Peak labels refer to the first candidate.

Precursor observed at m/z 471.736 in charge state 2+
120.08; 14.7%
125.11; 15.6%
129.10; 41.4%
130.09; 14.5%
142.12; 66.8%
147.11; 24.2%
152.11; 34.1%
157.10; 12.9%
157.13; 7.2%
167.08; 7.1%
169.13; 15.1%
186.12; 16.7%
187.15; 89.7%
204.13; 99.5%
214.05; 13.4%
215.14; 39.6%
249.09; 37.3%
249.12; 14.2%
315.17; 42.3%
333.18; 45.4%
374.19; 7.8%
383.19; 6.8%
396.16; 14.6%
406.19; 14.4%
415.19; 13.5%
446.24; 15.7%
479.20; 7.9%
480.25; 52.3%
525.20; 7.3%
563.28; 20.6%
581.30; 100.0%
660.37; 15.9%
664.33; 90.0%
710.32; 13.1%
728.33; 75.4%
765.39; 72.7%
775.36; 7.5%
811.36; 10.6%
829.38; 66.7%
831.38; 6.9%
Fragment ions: 147.11 -> y1 | 204.13 -> y2 | 333.18 -> y3 | 480.25 -> y4 | 581.30 -> y5 | 728.33 -> y6 | 829.38 -> y7 | 415.19 -> y7 2+ | 215.14 -> b2 | 129.10 -> y1-H2O | 130.09 -> y1-NH3 | 186.12 -> y2-H2O | 315.17 -> y3-H2O | 563.28 -> y5-H2O | 664.33 -> y6-CH4SO | 710.32 -> y6-H2O | 765.39 -> y7-CH4SO | 811.36 -> y7-H2O | 383.19 -> y7-CH4SO 2+ | 406.19 -> y7-H2O 2+ | 187.15 -> a2 | 249.09 -> TM(ox) internal | 249.12 -> TF internal | 396.16 -> M(ox)TF internal | 525.20 -> M(ox)TFE internal | 120.08 -> imm(F)
Proposed sequence: LTM(ox)TFEGK
Confidence: almost certain, 99%
Alternatives: none found
PTMs: oxidation on M3
Formula: C41H67N9O14S
Matched intensity: 82%
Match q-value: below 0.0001
From protein: Cytosolic isocitrate dehydrogenase [NADP] (CICDH, Q9SRZ6)
Location: 154-161
Taxon: Arabidopsis thaliana
Residues the ladder does not order: none

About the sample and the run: Source species: Arabidopsis thaliana. Sample conditions: strain: Col-0; genotype: wild type; material: seedlings (cotyledons); treatment: lincomycin; time: 6 days after sowing; extract: soluble protein fraction. Proteins were digested with trypsin. The instrument in this experiment was Q Exactive.